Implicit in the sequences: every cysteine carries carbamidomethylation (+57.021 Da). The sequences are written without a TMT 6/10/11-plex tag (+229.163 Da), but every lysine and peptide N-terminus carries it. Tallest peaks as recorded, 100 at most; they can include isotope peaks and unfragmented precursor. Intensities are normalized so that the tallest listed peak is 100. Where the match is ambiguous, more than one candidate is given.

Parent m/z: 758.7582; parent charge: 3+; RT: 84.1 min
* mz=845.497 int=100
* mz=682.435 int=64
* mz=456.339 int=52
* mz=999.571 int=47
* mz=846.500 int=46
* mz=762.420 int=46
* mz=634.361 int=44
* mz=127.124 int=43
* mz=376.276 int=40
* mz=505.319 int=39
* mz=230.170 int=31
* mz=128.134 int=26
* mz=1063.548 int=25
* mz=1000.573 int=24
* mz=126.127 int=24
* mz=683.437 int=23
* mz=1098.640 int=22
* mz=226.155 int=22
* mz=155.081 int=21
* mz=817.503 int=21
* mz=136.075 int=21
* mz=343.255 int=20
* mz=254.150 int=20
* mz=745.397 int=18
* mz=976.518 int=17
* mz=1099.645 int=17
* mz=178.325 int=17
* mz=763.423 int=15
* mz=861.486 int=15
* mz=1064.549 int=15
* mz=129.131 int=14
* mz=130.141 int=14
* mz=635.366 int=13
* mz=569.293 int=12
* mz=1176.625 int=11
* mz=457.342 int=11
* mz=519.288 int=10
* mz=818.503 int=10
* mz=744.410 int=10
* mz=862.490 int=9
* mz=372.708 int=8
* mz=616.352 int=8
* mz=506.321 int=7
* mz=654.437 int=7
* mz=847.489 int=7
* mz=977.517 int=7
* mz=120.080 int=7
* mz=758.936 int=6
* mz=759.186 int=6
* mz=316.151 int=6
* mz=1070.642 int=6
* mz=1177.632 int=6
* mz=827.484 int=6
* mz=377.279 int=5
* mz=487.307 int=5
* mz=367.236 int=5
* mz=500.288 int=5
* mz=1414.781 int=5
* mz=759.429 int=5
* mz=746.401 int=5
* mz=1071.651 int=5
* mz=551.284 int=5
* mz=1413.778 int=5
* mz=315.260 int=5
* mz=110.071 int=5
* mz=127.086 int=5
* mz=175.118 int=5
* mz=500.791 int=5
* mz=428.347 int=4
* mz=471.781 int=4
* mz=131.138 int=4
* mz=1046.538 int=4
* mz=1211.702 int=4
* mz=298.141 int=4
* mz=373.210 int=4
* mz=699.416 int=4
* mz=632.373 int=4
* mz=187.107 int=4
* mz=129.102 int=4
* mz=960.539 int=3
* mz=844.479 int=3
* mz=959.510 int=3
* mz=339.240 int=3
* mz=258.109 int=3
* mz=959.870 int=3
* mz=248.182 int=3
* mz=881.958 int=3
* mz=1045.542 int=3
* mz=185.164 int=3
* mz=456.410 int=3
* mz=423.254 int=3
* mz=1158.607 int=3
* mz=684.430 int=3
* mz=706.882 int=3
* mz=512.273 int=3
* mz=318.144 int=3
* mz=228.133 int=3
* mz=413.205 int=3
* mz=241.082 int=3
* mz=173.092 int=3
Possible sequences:
* LLPEYPGVLSDVQEEK (confidence 0.99)
Modified residues: only the fixed ones
Error: -1.4 ppm
Intensity explained: 86%
Cleavages seen: 13 of 15
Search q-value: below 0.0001
Organism: Homo sapiens
Observed mass: 2273.253 Da
Order taken from the database: P3-E4, P6-G7
Peak labels: reporter ion 126.127, int(PG-CO) 127.086, reporter ion 127.124, reporter ion 128.134, reporter ion 129.131, reporter ion 130.141, reporter ion 131.138, imm Y 136.075, int(PG) 155.081, int(VQ) 228.133, whole tag 230.170, int(PGV) 254.150, int(QE) 258.109, int(LSD-H2O) 298.141, a1 315.260, int(LSD) 316.151, int(YPG) 318.144, b1 343.255, int(PGVL) 367.236, y4-H2O++ 372.708, y4-H2O++ M+1 373.210, y1 376.276, y1 M+1 377.279, a2 428.347, b2 456.339, b2 M+1 457.342, y2-H2O 487.307, y2 505.319, y2 M+1 506.321, int(PGVLSD) 569.293, y3-H2O 616.352, y3 634.361, y3 M+1 635.366, a4 654.437, b4 682.435, b4 M+1 683.437, y11-NH3++ 706.882, y4-H2O 744.410, y4-NH3 745.397, y4-NH3 M+1 746.401, y4 762.420, y4 M+1 763.423, a5 817.503, a5 M+1 818.503, b5-H2O 827.484, b5 845.497, b5 M+1 846.500, y5 861.486, y5 M+1 862.490, y6 976.518, y6 M+1 977.517, b7 999.571, b7 M+1 1000.573, y7-H2O 1045.542, y7 1063.548, y7 M+1 1064.549, a8 1070.642, a8 M+1 1071.651, b8 1098.640, b8 M+1 1099.645, y8 1176.625, y8 M+1 1177.632, b11 1413.778, b11 M+1 1414.781

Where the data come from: Species of origin: Homo sapiens. Sample details: material: cultured cells. The protease here was trypsin. Recorded with HCD fragmentation (instrument: Orbitrap Fusion Lumos).